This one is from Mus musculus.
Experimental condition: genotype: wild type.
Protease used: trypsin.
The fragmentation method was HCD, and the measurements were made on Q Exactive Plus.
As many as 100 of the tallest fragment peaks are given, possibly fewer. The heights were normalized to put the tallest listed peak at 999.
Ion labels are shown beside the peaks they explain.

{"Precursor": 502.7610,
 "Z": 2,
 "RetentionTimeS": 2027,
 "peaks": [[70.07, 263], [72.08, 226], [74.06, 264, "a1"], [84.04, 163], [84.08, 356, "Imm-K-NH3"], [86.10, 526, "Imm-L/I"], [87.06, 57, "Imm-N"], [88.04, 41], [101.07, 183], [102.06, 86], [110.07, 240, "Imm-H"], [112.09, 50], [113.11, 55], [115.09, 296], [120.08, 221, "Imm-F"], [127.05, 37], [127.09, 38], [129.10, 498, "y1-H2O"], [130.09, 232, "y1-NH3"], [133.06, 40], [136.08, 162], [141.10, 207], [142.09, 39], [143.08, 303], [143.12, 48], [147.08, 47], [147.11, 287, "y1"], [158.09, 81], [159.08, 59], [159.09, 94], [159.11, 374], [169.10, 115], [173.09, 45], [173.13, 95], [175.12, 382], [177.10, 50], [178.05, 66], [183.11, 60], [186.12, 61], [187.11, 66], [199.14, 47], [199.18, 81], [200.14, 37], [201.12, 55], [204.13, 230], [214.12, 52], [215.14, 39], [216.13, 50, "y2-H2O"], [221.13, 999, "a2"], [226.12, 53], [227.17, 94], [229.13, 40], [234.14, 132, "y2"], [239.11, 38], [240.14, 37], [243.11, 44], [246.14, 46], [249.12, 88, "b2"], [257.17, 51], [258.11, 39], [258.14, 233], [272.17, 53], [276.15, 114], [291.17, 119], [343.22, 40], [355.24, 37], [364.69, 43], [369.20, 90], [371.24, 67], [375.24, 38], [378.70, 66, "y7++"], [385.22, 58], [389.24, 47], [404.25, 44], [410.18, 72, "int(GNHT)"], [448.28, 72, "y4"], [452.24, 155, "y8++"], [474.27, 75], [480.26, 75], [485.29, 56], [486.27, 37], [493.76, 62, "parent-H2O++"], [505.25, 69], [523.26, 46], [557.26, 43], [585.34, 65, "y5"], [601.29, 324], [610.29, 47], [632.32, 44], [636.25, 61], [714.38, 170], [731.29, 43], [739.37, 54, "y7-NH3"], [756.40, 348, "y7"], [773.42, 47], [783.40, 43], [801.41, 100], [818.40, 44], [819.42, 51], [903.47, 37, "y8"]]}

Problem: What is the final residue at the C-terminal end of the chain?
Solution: It is lysine (K).

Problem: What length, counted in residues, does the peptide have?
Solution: The peptide has 9 residues.

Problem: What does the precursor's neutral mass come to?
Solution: Subtract 1.00728 from the m/z and multiply the result by 2: 1003.507 Da.

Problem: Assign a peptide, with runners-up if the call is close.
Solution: TFGNHTLSK
Probability: 99%
Runners-up: none close